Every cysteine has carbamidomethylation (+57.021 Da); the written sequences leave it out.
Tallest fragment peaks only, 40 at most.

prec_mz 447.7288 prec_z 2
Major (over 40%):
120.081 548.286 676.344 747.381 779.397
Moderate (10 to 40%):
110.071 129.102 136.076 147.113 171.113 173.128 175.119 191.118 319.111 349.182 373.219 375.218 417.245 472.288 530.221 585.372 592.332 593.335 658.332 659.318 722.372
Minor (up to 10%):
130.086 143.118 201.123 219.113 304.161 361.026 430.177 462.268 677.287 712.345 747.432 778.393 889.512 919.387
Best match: FAQMIER (prob. 99%)
Monoisotopic mass: 893.4429 Da; Precursor mass error: +0.1 ppm; Share of listed intensity explained: 48%; Bond coverage: 6 of 6; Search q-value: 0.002; Precursor neutral mass: 893.443 Da
Marked peaks:
- 175.119: y1
- 304.161: y2
- 417.245: y3
- 548.286: y4
- 676.344: y5
- 747.381: y6
- 219.113: b2
- 658.332: y5-H2O
- 659.318: y5-NH3
- 191.118: a2
- 120.081: imm. F

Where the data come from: Cell-free extracts and soluble and membrane fractions from cultures grown on H2 with tetrachloroethene were analysed by discovery shotgun proteomics. These runs guided peptide selection for a targeted, heavy-peptide quantification. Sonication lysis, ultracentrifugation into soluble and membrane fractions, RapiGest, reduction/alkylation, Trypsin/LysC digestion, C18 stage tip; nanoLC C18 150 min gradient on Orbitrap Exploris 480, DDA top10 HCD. enzyme=trypsin. Tandem mass spectra were obtained on Orbitrap Exploris 480.